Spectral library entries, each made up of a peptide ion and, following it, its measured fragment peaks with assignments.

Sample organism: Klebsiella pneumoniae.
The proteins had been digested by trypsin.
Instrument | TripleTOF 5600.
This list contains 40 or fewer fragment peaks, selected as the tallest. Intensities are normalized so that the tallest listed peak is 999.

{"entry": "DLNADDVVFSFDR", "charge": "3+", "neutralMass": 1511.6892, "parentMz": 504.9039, "mzs": [120.08, 201.12, 175.12, 136.06, 524.24, 671.32, 419.00, 133.09, 129.10, 158.09, 159.08, 770.38, 229.12, 110.07, 437.22, 196.21, 653.31, 136.08, 207.11, 273.12, 299.06, 167.06, 233.16, 147.11, 466.20, 359.03, 186.09, 416.14, 290.15, 131.05, 187.11, 219.15], "intensities": [999, 594, 558, 494, 480, 479, 229, 222, 156, 152, 150, 150, 149, 141, 89, 79, 73, 65, 63, 62, 62, 60, 60, 57, 56, 56, 55, 55, 54, 51, 46, 44], "annotation": ["Imm-F", "a2", "y1", "", "y4", "y5", "", "", "", "y1-NH3", "", "y6", "b2", "", "y3", "", "y5-H2O", "", "", "y2-NH3", "", "", "", "", "", "", "int NA", "int NADD", "y2", "", "", ""]}
Confidence: confident, 99%

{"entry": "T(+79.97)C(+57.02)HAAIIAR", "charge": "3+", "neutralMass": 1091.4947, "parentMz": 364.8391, "mzs": [86.10, 174.19, 359.24, 84.05, 246.16, 175.12, 217.11, 523.21, 472.32, 452.17, 614.41, 110.07, 543.36, 298.10, 113.10, 381.13, 229.13, 480.17, 111.12, 290.13, 453.17, 129.13], "intensities": [999, 693, 188, 154, 149, 110, 98, 76, 72, 68, 54, 49, 48, 43, 28, 27, 27, 26, 26, 19, 16, 15], "annotation": ["Imm-L/I", "", "y3", "", "y2", "y1", "", "b5-H3PO4", "y4", "b4-H3PO4", "y6", "Imm-H", "y5", "int C(+57.02)H", "", "b3-H3PO4", "y2-NH3", "", "", "", "", ""]}
Confidence: confident, 99%

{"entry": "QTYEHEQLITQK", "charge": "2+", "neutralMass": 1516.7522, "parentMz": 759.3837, "mzs": [299.06, 136.06, 359.03, 239.10, 129.10, 376.22, 230.11, 899.35, 110.07, 147.11, 167.06, 136.08, 1012.44, 130.09, 415.04, 258.14, 771.29, 449.69, 257.16, 508.00, 428.04, 212.10, 642.25, 185.09, 750.37, 275.17, 788.33, 355.07, 225.04, 344.98, 490.30, 156.08, 1009.47, 213.09, 429.09, 498.78, 239.15, 504.21, 281.05, 138.06], "intensities": [999, 952, 555, 435, 432, 400, 382, 369, 368, 349, 313, 290, 273, 264, 239, 229, 194, 189, 125, 120, 116, 113, 112, 101, 99, 98, 98, 96, 87, 85, 83, 82, 81, 79, 76, 75, 74, 73, 73, 69], "annotation": ["", "", "", "", "y1-H2O", "y3", "b2", "b7-NH3", "Imm-H", "y1", "", "Imm-Y", "b8-NH3", "y1-NH3", "", "y2-NH3", "b6-NH3", "b7-H2O²⁺", "y2-H2O", "", "", "b2-H2O", "b5-NH3", "", "precursor-H2O²⁺", "y2", "b6", "", "", "", "", "", "", "b2-NH3", "", "y8²⁺", "", "b4-H2O", "", ""]}
Confidence: confident, 99%

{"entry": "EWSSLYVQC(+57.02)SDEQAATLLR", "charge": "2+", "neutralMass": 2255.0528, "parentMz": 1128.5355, "mzs": [1263.60, 1490.73, 1391.66, 1374.63, 436.16, 1653.77, 901.51, 1491.71, 298.12, 1654.80, 644.40, 1103.57, 454.17, 1373.65, 159.09, 772.47, 175.12, 330.06, 502.33, 1635.77, 270.15, 428.04, 472.18, 573.37, 1766.89, 567.26, 401.29, 228.14, 316.13, 288.20, 385.14, 356.20, 233.13, 387.23, 186.09, 157.06], "intensities": [999, 966, 884, 825, 751, 742, 731, 574, 552, 503, 449, 416, 412, 403, 375, 352, 334, 334, 322, 301, 203, 195, 164, 161, 150, 144, 130, 112, 111, 111, 102, 102, 100, 97, 75, 74], "annotation": ["y11", "y13", "y12", "y12-NH3", "", "y14", "y8", "", "b2-H2O", "", "y6", "y10", "", "y12-H2O", "Imm-W", "y7", "y1", "", "y4", "y14-H2O", "", "", "b4-H2O", "y5", "y15", "", "y3", "int VQ", "b2", "y2", "b3-H2O", "", "", "", "", ""]}
Confidence: confident, 99%